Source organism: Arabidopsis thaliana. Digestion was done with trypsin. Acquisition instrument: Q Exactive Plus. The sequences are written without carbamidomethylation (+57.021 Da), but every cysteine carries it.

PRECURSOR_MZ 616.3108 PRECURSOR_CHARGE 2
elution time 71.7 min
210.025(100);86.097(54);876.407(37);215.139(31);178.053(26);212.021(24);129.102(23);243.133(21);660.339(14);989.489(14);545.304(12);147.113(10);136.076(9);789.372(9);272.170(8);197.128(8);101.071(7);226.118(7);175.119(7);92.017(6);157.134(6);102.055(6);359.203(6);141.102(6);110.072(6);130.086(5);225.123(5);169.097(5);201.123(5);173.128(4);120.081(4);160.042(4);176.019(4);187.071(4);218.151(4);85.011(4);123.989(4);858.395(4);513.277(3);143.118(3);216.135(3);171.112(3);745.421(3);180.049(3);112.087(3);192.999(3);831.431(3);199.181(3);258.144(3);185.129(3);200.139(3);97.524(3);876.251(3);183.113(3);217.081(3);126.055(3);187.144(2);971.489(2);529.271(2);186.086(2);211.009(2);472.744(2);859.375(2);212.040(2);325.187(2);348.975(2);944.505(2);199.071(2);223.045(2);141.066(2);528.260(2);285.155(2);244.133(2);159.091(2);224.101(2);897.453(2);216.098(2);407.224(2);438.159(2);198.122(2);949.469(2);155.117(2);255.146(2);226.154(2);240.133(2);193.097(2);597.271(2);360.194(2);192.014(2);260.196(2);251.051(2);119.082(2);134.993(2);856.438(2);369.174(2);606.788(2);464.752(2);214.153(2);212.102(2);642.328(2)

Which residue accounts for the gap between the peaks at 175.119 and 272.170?
Subtraction gives 97.051, which matches the residue mass of proline (P) (97.053).

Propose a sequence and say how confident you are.
* ELISEDSVSPR (0.99)

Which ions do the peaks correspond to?
m/z 86.097: imm(L/I)
m/z 102.055: a1
m/z 112.087: imm(R-NH3)
m/z 175.119: y1
m/z 215.139: a2
m/z 225.123: b2-H2O
m/z 243.133: b2
m/z 255.146: y2-NH3
m/z 272.170: y2
m/z 359.203: y3
m/z 545.304: y5
m/z 789.372: y7
m/z 858.395: y8-H2O
m/z 859.375: y8-NH3
m/z 876.407: y8
m/z 989.489: y9

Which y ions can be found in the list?
y1, y2, y3, y5, y7, y8 and y9.

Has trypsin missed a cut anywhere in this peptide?
Missed sites: 0.

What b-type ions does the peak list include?
b2.

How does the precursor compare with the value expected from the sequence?
The computed m/z is 616.3119; the error is therefore -1.7 ppm.